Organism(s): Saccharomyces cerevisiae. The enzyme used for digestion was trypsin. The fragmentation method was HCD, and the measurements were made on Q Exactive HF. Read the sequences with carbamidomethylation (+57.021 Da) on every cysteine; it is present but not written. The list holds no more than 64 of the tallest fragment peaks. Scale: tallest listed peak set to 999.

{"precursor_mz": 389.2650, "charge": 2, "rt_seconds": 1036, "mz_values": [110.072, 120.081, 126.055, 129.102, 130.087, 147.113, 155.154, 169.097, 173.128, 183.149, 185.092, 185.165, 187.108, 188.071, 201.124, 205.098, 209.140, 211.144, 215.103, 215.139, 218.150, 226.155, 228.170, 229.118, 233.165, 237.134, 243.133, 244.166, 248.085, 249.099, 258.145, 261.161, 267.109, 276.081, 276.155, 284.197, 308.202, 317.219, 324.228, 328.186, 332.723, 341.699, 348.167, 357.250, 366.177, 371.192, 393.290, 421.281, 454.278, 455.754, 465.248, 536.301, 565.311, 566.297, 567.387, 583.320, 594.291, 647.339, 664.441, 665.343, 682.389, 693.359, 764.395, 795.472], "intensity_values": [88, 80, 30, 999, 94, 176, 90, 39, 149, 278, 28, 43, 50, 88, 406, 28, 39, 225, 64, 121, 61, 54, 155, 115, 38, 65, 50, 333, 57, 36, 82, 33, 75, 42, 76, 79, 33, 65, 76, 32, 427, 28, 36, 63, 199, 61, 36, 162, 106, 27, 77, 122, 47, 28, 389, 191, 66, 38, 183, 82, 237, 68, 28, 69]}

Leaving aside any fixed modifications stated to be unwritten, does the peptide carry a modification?
The answer is no.

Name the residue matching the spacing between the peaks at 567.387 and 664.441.
The interval measures 97.054 and matches proline (P), residue mass 97.053.

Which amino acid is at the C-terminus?
K (lysine).

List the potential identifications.
1) IPPLPLK	90%
2) IPPLLPK	5%
The peaks leave doubt about the order of one residue pair.

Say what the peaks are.
- y1-H2O+, 129.102
- y1-NH3+, 130.087
- y1+, 147.113
- a2+, 183.149
- b2+, 211.144
- y5++, 284.197
- internal LPL, 324.228
- y6++, 332.723
- y3+, 357.250
- b4+, 421.281
- y5+, 567.387
- y6+, 664.441

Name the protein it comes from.
C-1-tetrahydrofolate synthase, cytoplasmic (ADE3, P07245), residues 309 to 315.

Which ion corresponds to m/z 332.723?
Peak m/z 332.723 -> y6++: the last 6 residues (PPLPLK), charge 2+.

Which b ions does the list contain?
b2 and b4.

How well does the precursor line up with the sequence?
The deviation from the calculated m/z of 389.2653 is -0.7 ppm.